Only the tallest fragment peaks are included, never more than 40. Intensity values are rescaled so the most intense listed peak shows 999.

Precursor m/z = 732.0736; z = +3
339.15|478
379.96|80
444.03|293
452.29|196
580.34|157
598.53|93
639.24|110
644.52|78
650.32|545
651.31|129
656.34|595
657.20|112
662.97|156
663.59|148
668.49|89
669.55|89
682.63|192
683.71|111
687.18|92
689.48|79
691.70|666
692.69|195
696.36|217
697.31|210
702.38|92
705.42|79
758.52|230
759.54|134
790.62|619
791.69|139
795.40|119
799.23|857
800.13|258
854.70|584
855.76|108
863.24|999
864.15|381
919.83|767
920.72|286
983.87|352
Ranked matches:
#1 EVQLQQSGPELVKPGASVKIS: 90%
Modified residues: none
Mass error: -0.7 ppm
Intensity explained: 56%
Cleavage: one end was not made by the enzyme
Assigned peaks:
b3-H2O	339.15
y8++	379.96
y9++	444.03
b4-H2O	452.29
b5-H2O	580.34
y7-NH3	644.52
y19+++	656.34
y13++	662.97
y20+++	689.48
y14++	691.70
y8	758.52
y8 M+1	759.54
b7-H2O	795.40
y16++	799.23
y17++	863.24
y18++	919.83
y19++	983.87

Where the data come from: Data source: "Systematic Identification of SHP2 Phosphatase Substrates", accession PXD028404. Taxonomy: Homo sapiens. Enzymatic digestion was performed using trypsin. Data were collected with CID fragmentation on LTQ Orbitrap Velos. The fragment scans are low resolution (about ±0.5 m/z).